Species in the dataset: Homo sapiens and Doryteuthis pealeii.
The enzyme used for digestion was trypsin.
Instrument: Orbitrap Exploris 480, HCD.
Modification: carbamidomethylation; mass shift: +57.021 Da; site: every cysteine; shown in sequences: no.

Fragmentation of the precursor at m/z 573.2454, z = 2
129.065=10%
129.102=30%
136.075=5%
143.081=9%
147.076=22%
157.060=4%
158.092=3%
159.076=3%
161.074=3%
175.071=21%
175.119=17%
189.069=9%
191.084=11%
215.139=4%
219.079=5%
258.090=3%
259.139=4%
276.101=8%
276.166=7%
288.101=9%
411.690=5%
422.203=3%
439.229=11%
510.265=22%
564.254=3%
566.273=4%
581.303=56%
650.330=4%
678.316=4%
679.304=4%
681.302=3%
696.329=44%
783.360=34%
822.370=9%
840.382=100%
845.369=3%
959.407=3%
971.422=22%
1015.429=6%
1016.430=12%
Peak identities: 175.12: y1+, 276.17: y2+, 439.23: y3+, 510.27: y4+, 581.30: y5+, 696.33: y6+, 783.36: y7+, 840.38: y8+, 971.42: y9+, 175.07: b2+, 158.09: y1-NH3+, 259.14: y2-NH3+, 422.20: y3-NH3+, 678.32: y6-H2O+, 679.30: y6-NH3+, 822.37: y8-H2O+, 411.69: y8-H2O++, 157.06: b2-H2O+, 288.10: b3-H2O+, 147.08: a2+, 143.08: AA internal, 161.07: MG-CO internal, 189.07: MG internal, 191.08: SM-CO internal, 219.08: SM internal, 258.09: SMG-H2O internal, 276.10: SMG internal, 136.08: imm Y
Leading candidate: SSMGSN(+0.98)AAYTR [very high, 99%]
Mods: deamidation on N6
Elemental formula: C45H72N14O19S
Calculated monoisotopic mass: 1144.4819 Da
Cleavages seen: 9 of 10
Order not fixed by the main ion series: none